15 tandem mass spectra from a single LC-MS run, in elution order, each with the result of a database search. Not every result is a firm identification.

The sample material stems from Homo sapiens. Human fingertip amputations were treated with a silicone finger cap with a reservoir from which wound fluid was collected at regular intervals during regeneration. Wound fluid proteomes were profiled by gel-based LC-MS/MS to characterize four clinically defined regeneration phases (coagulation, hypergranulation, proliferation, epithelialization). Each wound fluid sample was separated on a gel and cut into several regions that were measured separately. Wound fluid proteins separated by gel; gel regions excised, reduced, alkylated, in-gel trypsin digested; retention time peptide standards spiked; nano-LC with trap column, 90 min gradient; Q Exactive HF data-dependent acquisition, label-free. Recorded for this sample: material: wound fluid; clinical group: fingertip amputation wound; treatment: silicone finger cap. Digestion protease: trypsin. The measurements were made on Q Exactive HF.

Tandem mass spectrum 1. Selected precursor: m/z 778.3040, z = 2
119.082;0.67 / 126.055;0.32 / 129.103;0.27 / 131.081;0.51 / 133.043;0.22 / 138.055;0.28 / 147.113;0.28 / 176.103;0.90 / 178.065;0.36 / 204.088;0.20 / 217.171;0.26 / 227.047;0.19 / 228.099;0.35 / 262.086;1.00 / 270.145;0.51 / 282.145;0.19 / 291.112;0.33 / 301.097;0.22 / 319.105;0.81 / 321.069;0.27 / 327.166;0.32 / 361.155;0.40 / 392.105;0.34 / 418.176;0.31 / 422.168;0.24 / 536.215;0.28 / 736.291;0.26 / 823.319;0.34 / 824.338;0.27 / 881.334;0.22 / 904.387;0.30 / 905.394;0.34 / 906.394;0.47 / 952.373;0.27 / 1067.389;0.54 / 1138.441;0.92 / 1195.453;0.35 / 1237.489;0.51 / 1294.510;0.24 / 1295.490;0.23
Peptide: [Carbamidomethyl]-TC[Carbamidomethyl]VADESAENC[Carbamidomethyl]DK
Chance of being right: 0.70
Ions assigned:
129.103 → y1-18
131.081 → a1
133.043 → immonium C(cam)
147.113 → y1
291.112 → a2
301.097 → b2-18
319.105 → b2
418.176 → b3
422.168 → y3
536.215 → y4
736.291 → y6
823.319 → y7
952.373 → y8
1067.389 → y9
1138.441 → y10
1237.489 → y11

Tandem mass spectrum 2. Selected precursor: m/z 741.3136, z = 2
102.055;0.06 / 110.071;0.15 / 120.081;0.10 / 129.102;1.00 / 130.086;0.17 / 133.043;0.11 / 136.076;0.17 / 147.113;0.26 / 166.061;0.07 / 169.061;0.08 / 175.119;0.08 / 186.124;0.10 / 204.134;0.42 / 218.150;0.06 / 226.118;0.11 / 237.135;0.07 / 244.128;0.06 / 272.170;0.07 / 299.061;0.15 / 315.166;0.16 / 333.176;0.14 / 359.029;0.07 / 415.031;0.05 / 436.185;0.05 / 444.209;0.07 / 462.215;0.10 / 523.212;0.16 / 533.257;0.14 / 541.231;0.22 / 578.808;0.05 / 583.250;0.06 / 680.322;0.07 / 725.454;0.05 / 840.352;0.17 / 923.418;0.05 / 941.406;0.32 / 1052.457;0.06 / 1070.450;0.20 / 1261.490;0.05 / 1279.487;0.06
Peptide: AD[Dehydrated]DKETC[Carbamidomethyl]FAEEGK
Chance of being right: 0.80
Lower-ranked matches: ADD[Dehydrated]KETC[Carbamidomethyl]FAEEGK, probability 0.05
Same sequence; the site is what is uncertain.
Ions assigned (best match):
102.055 → immonium E
120.081 → immonium F
129.102 → y1-18
130.086 → y1-17
133.043 → immonium C(cam)
147.113 → y1
169.061 → b2
186.124 → y2-18
204.134 → y2
244.128 → DK internal
315.166 → y3-18
333.176 → y3
444.209 → y4-18
462.215 → y4
523.212 → b5-18
533.257 → y5
541.231 → b5
680.322 → y6
840.352 → y7
941.406 → y8
1070.450 → y9
1261.490 → b11-17

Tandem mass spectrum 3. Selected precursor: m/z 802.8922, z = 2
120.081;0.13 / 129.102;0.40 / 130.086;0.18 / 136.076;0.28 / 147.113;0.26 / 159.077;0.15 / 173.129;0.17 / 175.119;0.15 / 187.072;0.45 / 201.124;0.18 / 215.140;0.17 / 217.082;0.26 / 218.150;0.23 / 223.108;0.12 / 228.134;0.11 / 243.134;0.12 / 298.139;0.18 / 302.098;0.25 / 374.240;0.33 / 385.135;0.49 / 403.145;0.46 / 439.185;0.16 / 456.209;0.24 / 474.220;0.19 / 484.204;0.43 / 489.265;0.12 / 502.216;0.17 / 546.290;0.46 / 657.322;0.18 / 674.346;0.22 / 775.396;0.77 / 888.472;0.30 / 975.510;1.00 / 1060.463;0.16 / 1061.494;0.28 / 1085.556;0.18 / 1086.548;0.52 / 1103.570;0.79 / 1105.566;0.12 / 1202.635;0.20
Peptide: GEDTVQSLTQGDGVAK
Chance of being right: 0.99
Ions assigned:
129.102 → y1-18
130.086 → y1-17
147.113 → y1
159.077 → a2
187.072 → b2
201.124 → y2-17
215.140 → LT internal
217.082 → DT internal
218.150 → y2
228.134 → VQ internal
302.098 → b3
374.240 → y4
385.135 → b4-18
403.145 → b4
474.220 → a5
484.204 → b5-18
489.265 → y5
502.216 → b5
546.290 → y6
657.322 → y7-17
674.346 → y7
775.396 → y8
888.472 → y9
975.510 → y10
1085.556 → y11-18
1086.548 → y11-17
1103.570 → y11
1202.635 → y12

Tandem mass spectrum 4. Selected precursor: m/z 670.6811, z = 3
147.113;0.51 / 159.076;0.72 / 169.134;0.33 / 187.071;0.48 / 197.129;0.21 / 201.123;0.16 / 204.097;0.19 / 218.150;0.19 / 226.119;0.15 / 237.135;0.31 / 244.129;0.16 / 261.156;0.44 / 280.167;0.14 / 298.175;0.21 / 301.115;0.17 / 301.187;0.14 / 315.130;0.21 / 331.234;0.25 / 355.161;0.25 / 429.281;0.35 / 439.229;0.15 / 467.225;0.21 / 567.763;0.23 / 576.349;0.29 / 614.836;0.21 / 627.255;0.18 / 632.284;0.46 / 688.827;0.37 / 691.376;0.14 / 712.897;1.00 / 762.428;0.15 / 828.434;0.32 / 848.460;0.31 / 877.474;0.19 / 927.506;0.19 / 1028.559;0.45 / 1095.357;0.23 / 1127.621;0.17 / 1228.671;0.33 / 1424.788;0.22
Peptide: DAQGDVPVTVTVHDFPGKK
Chance of being right: 0.99
Ions assigned:
147.113 → y1
159.076 → a2
169.134 → VP-28 internal
187.071 → b2
197.129 → VP internal
201.123 → VT internal
237.135 → VH internal
280.167 → y5-17^2+
298.175 → PVT internal
301.115 → QGD internal
315.130 → b3
429.281 → y4
576.349 → y5
614.836 → y11^2+
691.376 → y6
712.897 → y13^2+
762.428 → y14^2+
828.434 → y7
848.460 → y16^2+
927.506 → y8
1028.559 → y9
1127.621 → y10
1228.671 → y11
1424.788 → y13

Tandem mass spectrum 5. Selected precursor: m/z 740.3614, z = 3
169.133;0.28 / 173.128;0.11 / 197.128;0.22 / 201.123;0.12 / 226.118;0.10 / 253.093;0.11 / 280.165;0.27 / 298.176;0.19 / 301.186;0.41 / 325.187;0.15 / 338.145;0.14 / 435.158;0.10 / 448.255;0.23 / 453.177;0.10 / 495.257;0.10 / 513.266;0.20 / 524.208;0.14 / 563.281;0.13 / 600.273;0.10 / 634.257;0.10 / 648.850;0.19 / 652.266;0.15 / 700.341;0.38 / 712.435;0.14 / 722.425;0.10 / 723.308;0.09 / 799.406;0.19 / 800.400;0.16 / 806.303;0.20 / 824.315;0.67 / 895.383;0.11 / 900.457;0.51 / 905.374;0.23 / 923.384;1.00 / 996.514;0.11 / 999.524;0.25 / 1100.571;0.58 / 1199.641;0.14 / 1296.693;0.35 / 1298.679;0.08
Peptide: EAHDAQGDVPVTVTVHDFPGK
Chance of being right: 0.99
Ions assigned:
169.133 → VP-28 internal
173.128 → VT-28 internal
197.128 → VP internal
201.123 → VT internal
253.093 → HD internal
280.165 → PVT-18 internal
298.176 → PVT internal
301.186 → y3
338.145 → b3
435.158 → b4-18
448.255 → y4
453.177 → b4
524.208 → b5
563.281 → y5
634.257 → b6-18
648.850 → y12^2+
652.266 → b6
700.341 → y6
799.406 → y7
806.303 → b8-18
824.315 → b8
895.383 → a9
900.457 → y8
905.374 → b9-18
923.384 → b9
999.524 → y9
1100.571 → y10
1199.641 → y11
1296.693 → y12

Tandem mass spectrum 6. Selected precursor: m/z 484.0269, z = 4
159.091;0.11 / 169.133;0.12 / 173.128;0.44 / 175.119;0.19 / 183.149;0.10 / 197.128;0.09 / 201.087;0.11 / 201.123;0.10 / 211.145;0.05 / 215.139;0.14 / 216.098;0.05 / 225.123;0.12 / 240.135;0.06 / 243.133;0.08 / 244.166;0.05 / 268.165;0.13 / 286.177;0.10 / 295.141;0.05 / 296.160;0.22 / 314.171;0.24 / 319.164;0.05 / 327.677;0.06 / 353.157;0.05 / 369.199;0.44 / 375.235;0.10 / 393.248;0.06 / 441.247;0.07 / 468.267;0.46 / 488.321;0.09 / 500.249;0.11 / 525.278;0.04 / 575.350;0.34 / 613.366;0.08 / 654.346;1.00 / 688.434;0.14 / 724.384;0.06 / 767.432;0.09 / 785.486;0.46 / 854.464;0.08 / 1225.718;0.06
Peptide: [Acetyl]-LSINTHPSQKPLSITVR
Chance of being right: 0.80
Ions assigned:
175.119 → y1
215.139 → a2
225.123 → b2-18
243.133 → b2
353.157 → NTH internal
375.235 → y3
393.248 → y7^2+
441.247 → PSQK internal
488.321 → y4
575.350 → y5
613.366 → y11^2+
688.434 → y6
785.486 → y7
1225.718 → y11

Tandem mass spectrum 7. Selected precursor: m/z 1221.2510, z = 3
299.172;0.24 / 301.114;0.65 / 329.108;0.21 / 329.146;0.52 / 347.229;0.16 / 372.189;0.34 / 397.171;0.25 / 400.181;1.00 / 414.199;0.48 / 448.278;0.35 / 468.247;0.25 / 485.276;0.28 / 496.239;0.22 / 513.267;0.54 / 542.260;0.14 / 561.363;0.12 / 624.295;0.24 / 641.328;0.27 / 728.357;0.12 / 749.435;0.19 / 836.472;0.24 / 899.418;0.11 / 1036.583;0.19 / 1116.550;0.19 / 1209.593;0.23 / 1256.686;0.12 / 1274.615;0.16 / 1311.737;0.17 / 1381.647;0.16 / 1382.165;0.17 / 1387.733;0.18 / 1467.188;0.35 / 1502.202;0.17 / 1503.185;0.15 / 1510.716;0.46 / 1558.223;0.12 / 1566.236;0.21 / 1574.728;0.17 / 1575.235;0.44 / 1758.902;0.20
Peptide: no peptide assigned

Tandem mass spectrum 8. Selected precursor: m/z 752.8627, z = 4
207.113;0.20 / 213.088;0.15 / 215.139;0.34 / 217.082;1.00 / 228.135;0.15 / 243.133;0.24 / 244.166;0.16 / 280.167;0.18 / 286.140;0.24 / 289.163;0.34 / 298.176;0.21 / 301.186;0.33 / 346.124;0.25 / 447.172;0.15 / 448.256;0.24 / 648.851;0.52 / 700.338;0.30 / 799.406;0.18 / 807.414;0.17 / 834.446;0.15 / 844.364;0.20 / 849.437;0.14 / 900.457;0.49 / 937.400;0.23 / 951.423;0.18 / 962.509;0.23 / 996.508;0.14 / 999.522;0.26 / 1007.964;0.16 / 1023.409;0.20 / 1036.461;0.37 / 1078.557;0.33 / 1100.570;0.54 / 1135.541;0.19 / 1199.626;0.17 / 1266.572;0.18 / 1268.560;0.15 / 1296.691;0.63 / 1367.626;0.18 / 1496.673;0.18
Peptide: SEETMVLEAHDAQGDVPVTVTVHDFPGK
Chance of being right: 0.90
Ions assigned:
215.139 → LE-28 internal
217.082 → b2
243.133 → LE internal
280.167 → PVT-18 internal
298.176 → PVT internal
301.186 → y3
346.124 → b3
447.172 → b4
448.256 → y4
648.851 → y12^2+
700.338 → y6
799.406 → y7
900.457 → y8
999.522 → y9
1100.570 → y10
1199.626 → y11
1296.691 → y12

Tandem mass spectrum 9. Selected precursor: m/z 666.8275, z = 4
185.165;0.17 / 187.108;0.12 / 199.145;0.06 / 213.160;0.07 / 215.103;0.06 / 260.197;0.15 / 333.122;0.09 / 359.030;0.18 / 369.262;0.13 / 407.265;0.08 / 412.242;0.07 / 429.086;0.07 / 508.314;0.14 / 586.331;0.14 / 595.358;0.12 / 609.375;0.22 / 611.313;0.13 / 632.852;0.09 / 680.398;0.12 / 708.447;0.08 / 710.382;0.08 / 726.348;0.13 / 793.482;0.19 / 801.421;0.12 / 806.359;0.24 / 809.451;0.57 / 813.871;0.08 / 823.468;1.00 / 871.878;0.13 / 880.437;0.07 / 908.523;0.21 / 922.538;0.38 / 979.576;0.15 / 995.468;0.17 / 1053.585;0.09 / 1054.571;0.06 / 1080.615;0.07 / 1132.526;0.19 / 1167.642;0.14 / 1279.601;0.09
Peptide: LVRPE[Methyl]VDVMC[Carbamidomethyl]TAFHDNEETFLK
Chance of being right: 0.80
Ions assigned:
185.165 → a2
187.108 → VD-28 internal
213.160 → b2
215.103 → VD internal
260.197 → y2
333.122 → C[Carbamidomethyl]TA internal
369.262 → b3
407.265 → y3
412.242 → b7^2+
508.314 → y4
609.375 → b5
708.447 → b6
726.348 → y12^2+
806.359 → y13^2+
823.468 → b7
871.878 → y14^2+
880.437 → y7
922.538 → b8
995.468 → y8
1053.585 → b9
1132.526 → y9
1279.601 → y10

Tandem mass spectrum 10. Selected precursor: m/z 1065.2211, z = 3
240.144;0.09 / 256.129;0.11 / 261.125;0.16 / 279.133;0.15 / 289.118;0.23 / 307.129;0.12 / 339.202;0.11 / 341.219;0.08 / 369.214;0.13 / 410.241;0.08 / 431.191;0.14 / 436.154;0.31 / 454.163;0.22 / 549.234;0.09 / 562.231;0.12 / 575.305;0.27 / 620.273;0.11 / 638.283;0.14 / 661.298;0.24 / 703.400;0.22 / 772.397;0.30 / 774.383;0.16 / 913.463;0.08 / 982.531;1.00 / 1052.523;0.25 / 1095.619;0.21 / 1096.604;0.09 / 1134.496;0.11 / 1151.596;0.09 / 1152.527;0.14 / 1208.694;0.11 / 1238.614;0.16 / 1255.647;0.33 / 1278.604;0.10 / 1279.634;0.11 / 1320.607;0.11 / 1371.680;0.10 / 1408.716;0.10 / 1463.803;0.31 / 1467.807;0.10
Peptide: IEETTM[Oxidation]TTQTPAPIQAPSAILPLPGQSVER picked at isotope +1
Chance of being right: 0.60
Ions assigned:
256.129 → APS internal
339.202 → PIQ internal
369.214 → PSAI internal
410.241 → APIQ internal
772.397 → y7
982.531 → y9
1095.619 → y10
1134.496 → b10-18
1152.527 → b10
1208.694 → y11
1320.607 → b12
1463.803 → y14

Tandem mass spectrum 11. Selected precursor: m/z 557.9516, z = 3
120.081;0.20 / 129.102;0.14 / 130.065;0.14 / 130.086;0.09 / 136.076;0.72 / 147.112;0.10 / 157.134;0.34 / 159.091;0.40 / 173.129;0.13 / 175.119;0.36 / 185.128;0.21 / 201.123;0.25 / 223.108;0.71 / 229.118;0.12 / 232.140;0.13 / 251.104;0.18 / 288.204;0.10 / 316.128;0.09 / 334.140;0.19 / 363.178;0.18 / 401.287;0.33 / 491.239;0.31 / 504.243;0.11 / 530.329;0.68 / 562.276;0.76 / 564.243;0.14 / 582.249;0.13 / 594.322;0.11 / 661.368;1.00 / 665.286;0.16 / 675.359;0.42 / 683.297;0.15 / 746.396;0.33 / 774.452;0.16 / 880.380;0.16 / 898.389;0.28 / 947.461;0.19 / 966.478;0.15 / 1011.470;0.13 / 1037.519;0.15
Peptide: [Acetyl]-DSHSLTTNIMEILR
Chance of being right: 0.60
Ions assigned:
175.119 → y1
288.204 → y2
401.287 → y3
530.329 → y4
564.243 → b5-18
582.249 → b5
661.368 → y5
665.286 → b6-18
683.297 → b6
774.452 → y6
880.380 → b8-18
898.389 → b8
1011.470 → b9

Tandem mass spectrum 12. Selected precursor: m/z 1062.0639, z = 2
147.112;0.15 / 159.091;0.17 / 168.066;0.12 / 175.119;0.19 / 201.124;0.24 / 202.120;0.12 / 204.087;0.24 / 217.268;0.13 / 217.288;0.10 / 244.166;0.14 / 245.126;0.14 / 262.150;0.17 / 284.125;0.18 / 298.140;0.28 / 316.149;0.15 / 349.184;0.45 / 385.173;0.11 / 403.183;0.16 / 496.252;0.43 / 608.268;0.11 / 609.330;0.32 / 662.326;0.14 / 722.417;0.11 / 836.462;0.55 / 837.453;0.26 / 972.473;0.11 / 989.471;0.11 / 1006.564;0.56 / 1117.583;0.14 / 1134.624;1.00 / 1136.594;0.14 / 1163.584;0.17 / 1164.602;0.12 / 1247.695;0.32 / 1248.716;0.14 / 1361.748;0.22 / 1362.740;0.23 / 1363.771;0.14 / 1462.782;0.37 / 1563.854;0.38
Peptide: DSLSRTTNIQGINLLFSSR picked at isotope +1
Chance of being right: 0.90
Lower-ranked matches: DSLSRTTN[Deamidated]IQGINLLFSSR, probability 0.05
Deamidation and a 13C precursor both add about 1 Da.
Ions assigned (best match):
175.119 → y1
201.124 → SL internal
245.126 → y2-17
262.150 → y2
298.140 → b3-18
316.149 → b3
349.184 → y3
385.173 → b4-18
403.183 → b4
496.252 → y4
609.330 → y5
722.417 → y6
836.462 → y7
1006.564 → y9
1117.583 → y10-17
1134.624 → y10
1247.695 → y11
1361.748 → y12
1362.740 → y12 isotope
1462.782 → y13
1563.854 → y14

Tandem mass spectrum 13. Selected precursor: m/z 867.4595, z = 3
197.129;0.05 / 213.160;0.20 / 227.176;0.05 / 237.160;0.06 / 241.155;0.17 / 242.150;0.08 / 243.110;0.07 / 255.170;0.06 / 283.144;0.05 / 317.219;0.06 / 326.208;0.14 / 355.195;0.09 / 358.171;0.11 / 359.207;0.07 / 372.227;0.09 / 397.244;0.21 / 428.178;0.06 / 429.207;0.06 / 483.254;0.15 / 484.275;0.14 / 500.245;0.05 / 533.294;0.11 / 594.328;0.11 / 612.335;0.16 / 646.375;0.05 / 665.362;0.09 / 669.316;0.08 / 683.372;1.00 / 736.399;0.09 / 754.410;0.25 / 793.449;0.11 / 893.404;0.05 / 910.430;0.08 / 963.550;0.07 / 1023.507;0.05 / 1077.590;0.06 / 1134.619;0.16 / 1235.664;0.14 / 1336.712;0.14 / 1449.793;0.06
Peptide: [Delta:H(2)C(2)]-TLNQPDSQLQLTTGNGLFLSEGLK
Chance of being right: 0.85
Ions assigned:
213.160 → a2
241.155 → b2
317.219 → y3
355.195 → b3
428.178 → QPDS internal
483.254 → b4
533.294 → y5
646.375 → y6
669.316 → PDSQLQ internal
793.449 → y7
893.404 → b8-17
910.430 → b8
963.550 → y9
1023.507 → b9
1077.590 → y10
1134.619 → y11
1235.664 → y12
1336.712 → y13
1449.793 → y14

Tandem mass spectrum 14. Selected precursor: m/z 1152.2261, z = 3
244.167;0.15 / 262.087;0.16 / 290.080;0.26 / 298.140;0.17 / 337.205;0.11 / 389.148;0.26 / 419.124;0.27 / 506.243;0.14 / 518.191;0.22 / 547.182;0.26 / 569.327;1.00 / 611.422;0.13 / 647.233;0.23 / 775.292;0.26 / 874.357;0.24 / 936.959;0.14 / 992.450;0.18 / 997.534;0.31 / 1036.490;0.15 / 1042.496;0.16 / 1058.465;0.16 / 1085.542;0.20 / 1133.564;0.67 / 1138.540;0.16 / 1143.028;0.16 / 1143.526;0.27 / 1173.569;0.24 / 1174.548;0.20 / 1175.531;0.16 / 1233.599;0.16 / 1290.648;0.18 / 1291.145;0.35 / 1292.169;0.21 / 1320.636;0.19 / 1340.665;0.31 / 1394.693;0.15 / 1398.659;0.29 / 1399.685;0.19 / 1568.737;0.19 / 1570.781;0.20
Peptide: DIC[Carbamidomethyl]EEQVNSLPGSITK[Trimethyl]AGDFLEANYMNLQR
Chance of being right: 0.35
Ions assigned:
389.148 → b3
419.124 → C[Carbamidomethyl]EE internal
518.191 → b4
547.182 → C[Carbamidomethyl]EEQ internal
647.233 → b5
775.292 → b6
874.357 → b7
992.450 → y8-17
1085.542 → y19^2+
1138.540 → y9
1233.599 → y10-18
1291.145 → y23^2+
1340.665 → y24^2+
1398.659 → y11

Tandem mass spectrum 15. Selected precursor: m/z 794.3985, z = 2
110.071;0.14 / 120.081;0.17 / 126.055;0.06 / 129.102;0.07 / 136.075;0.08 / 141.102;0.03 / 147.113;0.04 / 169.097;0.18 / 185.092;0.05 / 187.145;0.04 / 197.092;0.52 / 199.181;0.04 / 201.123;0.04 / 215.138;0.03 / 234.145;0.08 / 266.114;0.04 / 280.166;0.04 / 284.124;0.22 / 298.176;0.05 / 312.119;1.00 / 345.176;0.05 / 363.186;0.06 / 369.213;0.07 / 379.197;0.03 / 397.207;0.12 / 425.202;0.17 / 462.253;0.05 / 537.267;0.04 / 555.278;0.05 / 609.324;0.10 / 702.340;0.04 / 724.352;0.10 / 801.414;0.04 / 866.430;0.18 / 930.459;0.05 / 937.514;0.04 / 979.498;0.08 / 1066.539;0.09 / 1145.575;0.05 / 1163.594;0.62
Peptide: unassigned